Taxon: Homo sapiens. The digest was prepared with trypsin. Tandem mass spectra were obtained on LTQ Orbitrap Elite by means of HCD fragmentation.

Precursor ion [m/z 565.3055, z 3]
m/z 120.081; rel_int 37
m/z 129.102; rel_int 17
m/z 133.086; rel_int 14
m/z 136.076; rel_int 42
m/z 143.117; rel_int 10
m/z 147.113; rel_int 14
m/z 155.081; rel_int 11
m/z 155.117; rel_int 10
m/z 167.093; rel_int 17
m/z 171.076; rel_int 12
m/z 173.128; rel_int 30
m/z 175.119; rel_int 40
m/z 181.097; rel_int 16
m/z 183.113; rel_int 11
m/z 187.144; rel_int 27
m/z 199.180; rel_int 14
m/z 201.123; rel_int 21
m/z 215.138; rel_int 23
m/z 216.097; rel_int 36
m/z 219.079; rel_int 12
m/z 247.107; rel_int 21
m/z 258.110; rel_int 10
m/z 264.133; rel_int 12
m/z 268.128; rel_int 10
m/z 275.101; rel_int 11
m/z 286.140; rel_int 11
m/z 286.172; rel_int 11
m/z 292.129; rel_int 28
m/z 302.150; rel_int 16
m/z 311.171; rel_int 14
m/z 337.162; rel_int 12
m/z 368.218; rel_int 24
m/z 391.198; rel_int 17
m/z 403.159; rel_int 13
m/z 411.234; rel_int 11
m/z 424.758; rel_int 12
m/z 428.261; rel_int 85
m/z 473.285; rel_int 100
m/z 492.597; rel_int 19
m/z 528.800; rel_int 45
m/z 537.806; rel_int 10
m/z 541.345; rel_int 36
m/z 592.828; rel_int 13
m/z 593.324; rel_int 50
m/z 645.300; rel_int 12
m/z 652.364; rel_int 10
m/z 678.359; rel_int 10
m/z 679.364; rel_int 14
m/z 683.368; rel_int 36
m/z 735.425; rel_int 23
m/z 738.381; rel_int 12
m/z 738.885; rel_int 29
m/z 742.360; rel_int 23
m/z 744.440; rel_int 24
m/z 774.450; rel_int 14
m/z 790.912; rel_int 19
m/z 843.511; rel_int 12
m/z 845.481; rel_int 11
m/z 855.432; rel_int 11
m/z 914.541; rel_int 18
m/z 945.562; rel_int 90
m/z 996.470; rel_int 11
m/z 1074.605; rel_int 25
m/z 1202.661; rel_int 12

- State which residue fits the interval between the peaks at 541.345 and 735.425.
  Measured gap 194.080 versus residue mass 194.080: a match to histidine (H) with carbamidomethylation.

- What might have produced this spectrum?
  LSQYQEPLH[Carbamidomethyl]LPGVR
Probability correct: 90%

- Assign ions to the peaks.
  {"y8++": 473.285, "y8": 945.562, "y4": 428.261, "y10-NH3++": 593.324, "y9-H2O++": 528.800, "Y immonium": 136.076, "y1": 175.119, "y11++": 683.368, "int SQ": 216.097, "y5": 541.345, "a2": 173.128, "y12-NH3++": 738.885, "int QY": 292.129, "y9": 1074.605, "y6++": 368.218, "y6": 735.425, "b2": 201.123, "y13++": 790.912, "b3-H2O": 311.171, "y10-H2O++": 592.828, "y10": 1202.661, "int QY-CO": 264.133, "y7++": 424.758, "int PG": 155.081, "y4-NH3": 411.234, "b2-H2O": 183.113, "int QE": 258.110, "y9++": 537.806}